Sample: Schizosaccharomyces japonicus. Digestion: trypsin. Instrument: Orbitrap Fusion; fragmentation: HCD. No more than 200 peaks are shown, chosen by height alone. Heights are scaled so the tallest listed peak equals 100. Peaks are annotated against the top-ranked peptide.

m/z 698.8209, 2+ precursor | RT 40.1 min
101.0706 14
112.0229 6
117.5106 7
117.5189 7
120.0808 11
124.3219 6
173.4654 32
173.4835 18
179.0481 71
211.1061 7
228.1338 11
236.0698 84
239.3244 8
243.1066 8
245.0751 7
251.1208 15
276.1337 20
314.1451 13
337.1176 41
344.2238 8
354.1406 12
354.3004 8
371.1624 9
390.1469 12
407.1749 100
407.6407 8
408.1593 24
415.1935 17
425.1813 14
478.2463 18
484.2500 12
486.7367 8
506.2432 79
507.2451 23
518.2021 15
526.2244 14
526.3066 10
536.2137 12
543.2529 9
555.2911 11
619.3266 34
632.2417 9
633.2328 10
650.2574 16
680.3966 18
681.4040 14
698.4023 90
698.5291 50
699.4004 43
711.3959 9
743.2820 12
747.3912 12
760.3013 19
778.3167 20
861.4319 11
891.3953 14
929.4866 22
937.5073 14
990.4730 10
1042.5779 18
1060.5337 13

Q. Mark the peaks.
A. 179.0481 = y1 +C(cam), 236.0698 = y2 +G, 337.1176 = y3 +T, 408.1593 = y4 +A, 536.2137 = y5 +Q, 650.2574 = y6 +N, 778.3167 = y7 +Q, 891.3953 = y8 +I, 990.4730 = y9 +V, 407.1749 = b3 +MFQ, 506.2432 = b4 +V, 619.3266 = b5 +I, 747.3912 = b6 +Q, 861.4319 = b7 +N, 1060.5337 = b9 +QA, 518.2021 = y5-18, 632.2417 = y6-18, 633.2328 = y6-17, 760.3013 = y7-18, 390.1469 = b3-17, 251.1208 = a2, 478.2463 = a4, 228.1338 = internal QV, 243.1066 = internal QN, 276.1337 = internal FQ, 314.1451 = internal NQA, 415.1935 = internal NQAT, 484.2500 = internal IQNQ, 101.0706 = Q immonium, 120.0808 = F immonium, 507.2451 = b4 isotope

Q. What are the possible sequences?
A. MFQVIQNQATGC(cam)
Reliability: 0.99
Other candidates: nothing close

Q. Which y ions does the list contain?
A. y1, y2, y3, y4, y5, y6, y7, y8 and y9.

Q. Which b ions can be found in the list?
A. b3, b4, b5, b6, b7 and b9.

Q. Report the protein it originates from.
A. Small ribosomal subunit protein eS1 (rps1, B6JWF7), residues 168 to 179; it is shared, with other genes numbering 1.